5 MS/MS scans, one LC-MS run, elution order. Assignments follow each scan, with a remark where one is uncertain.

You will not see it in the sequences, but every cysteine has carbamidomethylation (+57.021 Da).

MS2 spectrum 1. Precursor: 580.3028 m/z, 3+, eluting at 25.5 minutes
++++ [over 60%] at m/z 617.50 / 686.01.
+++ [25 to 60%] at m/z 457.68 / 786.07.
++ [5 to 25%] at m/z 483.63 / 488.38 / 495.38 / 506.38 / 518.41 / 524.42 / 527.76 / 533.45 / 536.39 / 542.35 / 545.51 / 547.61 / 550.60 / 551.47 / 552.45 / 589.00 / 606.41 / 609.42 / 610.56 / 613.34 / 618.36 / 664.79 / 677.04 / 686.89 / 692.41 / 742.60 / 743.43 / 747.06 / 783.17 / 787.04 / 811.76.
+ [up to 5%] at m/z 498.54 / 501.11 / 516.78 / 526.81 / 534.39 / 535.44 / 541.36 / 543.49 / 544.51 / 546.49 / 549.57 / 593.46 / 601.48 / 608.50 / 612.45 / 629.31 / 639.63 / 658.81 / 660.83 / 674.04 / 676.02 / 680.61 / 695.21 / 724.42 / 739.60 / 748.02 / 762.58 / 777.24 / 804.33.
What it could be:
1) APSIHGGSGGRGVSVSSAR, 0.99
Fragment ions: 606.41 (y6); 589.00 (y13^2); 617.50 (y14^2 +G); 686.01 (y15^2 +H); 457.68 (y15^3); 742.60 (y16^2 +I); 495.38 (y16^3); 786.07 (y17^2 +S); 524.42 (y17^3); 506.38 (b5)

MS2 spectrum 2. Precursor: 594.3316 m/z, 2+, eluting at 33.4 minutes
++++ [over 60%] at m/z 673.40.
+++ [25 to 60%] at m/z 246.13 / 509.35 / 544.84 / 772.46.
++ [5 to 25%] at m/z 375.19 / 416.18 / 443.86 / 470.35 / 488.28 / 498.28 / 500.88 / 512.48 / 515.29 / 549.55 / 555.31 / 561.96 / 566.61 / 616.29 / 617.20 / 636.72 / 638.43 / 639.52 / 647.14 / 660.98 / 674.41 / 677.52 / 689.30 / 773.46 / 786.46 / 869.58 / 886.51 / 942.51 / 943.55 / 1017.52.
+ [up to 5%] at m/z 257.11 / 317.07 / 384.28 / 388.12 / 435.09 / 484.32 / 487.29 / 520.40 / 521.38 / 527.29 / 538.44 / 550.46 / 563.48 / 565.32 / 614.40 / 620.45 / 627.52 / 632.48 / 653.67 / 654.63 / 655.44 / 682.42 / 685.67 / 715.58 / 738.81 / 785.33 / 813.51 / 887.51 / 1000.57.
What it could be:
1) VAMNVGKLEAR, 0.99
Fragment ions: 246.13 (y2 +AR); 375.19 (y3 +E); 488.28 (y4 +L); 616.29 (y5 +K); 673.40 (y6 +G); 772.46 (y7 +V); 886.51 (y8 +N); 443.86 (y8^2); 1017.52 (y9 +M); 509.35 (y9^2); 544.84 (y10^2 +A); 416.18 (b4); 515.29 (b5 +V); 813.51 (b8 +GKL); 942.51 (b9 +E); 470.35 (y4-H2O); 869.58 (y8-NH3); 1000.57 (y9-NH3); 498.28 (b5-NH3); 555.31 (b6-NH3); 682.42 (b7-H2O); 388.12 (a4); 487.29 (a5); 617.20 (y5 iso1); 674.41 (y6 iso1); 773.46 (y7 iso1); 887.51 (y8 iso1); 943.55 (b9 iso1)

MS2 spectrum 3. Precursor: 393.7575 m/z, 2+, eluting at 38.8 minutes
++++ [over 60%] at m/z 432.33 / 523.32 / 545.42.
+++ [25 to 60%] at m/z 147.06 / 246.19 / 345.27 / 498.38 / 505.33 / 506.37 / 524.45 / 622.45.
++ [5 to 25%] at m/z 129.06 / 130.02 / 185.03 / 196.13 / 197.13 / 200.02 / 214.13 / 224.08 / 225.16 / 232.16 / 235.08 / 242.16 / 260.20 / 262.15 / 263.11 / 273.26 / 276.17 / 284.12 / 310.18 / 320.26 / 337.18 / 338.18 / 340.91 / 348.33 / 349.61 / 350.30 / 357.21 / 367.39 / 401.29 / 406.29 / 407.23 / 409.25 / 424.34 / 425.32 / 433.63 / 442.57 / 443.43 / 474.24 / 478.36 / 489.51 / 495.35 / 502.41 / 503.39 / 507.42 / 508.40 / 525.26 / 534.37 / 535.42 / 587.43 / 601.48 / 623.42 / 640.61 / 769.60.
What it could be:
1) QLLSVVK, 0.99
Fragment ions: 147.06 (y1 +K); 246.19 (y2 +V); 345.27 (y3 +V); 432.33 (y4 +S); 545.42 (y5 +L); 273.26 (y5^2); 242.16 (b2 +QL); 129.06 (y1-H2O); 224.08 (b2-H2O); 337.18 (b3-H2O); 338.18 (b3-NH3); 424.34 (b4-H2O); 425.32 (b4-NH3); 523.32 (b5-H2O); 622.45 (b6-H2O); 214.13 (a2); 524.45 (b5-H2O iso1)

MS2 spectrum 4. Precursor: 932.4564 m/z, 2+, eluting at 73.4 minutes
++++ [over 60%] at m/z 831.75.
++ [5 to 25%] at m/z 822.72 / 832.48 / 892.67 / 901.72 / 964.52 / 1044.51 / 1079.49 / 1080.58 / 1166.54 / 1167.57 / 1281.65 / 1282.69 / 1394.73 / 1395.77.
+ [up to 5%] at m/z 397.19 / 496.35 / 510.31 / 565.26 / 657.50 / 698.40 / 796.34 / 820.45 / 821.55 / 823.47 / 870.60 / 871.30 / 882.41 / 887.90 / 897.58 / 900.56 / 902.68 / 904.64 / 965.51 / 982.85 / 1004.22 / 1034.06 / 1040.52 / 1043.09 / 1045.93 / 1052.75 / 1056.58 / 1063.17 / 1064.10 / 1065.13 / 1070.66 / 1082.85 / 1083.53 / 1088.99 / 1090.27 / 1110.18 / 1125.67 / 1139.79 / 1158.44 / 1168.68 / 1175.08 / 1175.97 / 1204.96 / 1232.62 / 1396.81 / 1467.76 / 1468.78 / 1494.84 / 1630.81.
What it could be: unidentified

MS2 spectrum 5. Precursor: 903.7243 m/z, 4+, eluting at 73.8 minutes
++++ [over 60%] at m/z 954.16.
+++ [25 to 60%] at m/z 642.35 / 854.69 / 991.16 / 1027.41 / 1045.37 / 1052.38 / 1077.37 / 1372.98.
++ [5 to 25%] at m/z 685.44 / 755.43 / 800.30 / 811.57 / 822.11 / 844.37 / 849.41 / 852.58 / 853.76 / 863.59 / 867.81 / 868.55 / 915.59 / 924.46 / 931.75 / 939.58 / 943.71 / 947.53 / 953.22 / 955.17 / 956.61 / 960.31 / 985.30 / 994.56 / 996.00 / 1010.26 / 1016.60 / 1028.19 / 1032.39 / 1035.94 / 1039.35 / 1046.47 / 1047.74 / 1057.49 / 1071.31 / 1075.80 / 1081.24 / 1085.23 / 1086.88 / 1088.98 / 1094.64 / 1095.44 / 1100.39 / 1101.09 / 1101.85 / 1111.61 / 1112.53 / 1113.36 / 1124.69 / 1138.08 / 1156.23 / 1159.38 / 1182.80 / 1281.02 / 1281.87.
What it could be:
1) RIVHELDQGQQLSSIGVELVDNELAILYMNSK, 0.90
Fragment ions: 642.35 (y5); 755.43 (y6 +L); 868.55 (y7 +I); 939.58 (y8 +A); 863.59 (b7); 1052.38 (b19^2); 1159.38 (b21^2 +VD); 1372.98 (b25^2); 991.16 (b27^3 +IL); 1045.37 (b28^3 +Y)

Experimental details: The sample was sourced from Homo sapiens. Formaldehyde cross-linked cells, sonicated chromatin, immunoprecipitation with anti-GTF3C2 or IgG on protein A beads, on-bead LysC/trypsin digestion, C18 desalting; nano-LC C18 60-min gradient, LTQ Orbitrap Velos Pro, positive DDA, CID top10. Sample conditions: extract: chromatin immunoprecipitation, on-bead tryptic digest. Proteolytic enzyme: trypsin. Run on LTQ Orbitrap Velos, fragmented with CID. Fragment m/z values are accurate only to about 0.5.